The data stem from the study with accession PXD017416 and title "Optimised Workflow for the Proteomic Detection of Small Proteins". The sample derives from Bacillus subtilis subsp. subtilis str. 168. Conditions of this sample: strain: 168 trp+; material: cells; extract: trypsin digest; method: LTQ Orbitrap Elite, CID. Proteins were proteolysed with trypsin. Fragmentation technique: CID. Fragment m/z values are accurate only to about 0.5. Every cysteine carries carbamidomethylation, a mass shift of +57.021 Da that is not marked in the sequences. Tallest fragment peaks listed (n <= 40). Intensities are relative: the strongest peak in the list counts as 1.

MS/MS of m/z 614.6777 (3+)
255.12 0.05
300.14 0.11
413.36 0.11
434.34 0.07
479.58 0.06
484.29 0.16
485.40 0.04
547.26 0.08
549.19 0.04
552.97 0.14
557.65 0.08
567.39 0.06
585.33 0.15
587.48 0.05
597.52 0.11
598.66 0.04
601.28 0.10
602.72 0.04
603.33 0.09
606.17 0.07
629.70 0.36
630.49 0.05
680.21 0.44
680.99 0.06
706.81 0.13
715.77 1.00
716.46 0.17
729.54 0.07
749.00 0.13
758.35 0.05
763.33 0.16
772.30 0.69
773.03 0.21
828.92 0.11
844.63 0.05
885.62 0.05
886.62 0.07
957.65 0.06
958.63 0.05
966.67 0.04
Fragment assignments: 715.77: y13^2+, 772.30: y14^2+, 680.21: y12^2+, 629.70: y11^2+, 484.29: b5, 585.33: b6, 552.97: y15^3+, 300.14: b3, 828.92: y15^2+, 413.36: b4, 601.28: y10^2+ or y5-NH3, 557.65: y9^2+, 434.34: b9-H2O^2+, 957.65: y8, 567.39: b6-H2O, 479.58: y8^2+, 885.62: b9, 485.40: b5 isotope
Sequences that fit:
1. N(+0.98)AIIATGSRPIELPNFK (80%)
2. NAIIATGSRPIELPN(+0.98)FK (10%)